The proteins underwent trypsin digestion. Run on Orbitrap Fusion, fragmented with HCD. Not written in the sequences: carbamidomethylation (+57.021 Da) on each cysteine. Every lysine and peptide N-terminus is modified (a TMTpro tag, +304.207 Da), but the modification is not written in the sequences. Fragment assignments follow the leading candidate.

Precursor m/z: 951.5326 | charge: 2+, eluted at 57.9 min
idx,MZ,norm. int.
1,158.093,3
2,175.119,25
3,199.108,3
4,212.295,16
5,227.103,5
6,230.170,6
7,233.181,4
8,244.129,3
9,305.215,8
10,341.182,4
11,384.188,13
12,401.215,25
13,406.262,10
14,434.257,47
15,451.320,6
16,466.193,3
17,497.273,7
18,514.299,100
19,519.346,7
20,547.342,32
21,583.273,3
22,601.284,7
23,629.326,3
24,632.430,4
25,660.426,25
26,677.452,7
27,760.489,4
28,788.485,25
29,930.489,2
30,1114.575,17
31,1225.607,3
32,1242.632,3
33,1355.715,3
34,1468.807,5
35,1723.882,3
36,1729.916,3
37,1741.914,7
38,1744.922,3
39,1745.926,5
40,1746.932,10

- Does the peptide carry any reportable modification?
  Modifications to report: none.

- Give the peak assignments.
  514.299 is y4, 434.257 is b1, 547.342 is b2, 401.215 is y3, 175.119 is y1, 660.426 is b3, 788.485 is b4, 1114.575 is y10, 384.188 is y3-NH3, 406.262 is a1, 305.215 is intact tag, 519.346 is a2, 497.273 is y4-NH3, 601.284 is internal PSSTLD, 1468.807 is y13, 227.103 is internal PE, 760.489 is a4, 632.430 is a3, 199.108 is internal PE-CO, 1355.715 is y12, 629.326 is y5, 158.093 is y1-NH3, 1242.632 is y11, 1225.607 is y11-NH3, 930.489 is y8

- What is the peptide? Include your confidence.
  ELLQPSSTLDIPER
Chance of being right: 99%

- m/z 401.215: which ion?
  You are looking at y3 at m/z 401.215, which corresponds to the last 3 residues (PER), charge 1+.

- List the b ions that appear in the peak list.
  b1, b2, b3 and b4.

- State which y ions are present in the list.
  y1, y3, y4, y5, y8, y10, y11, y12 and y13.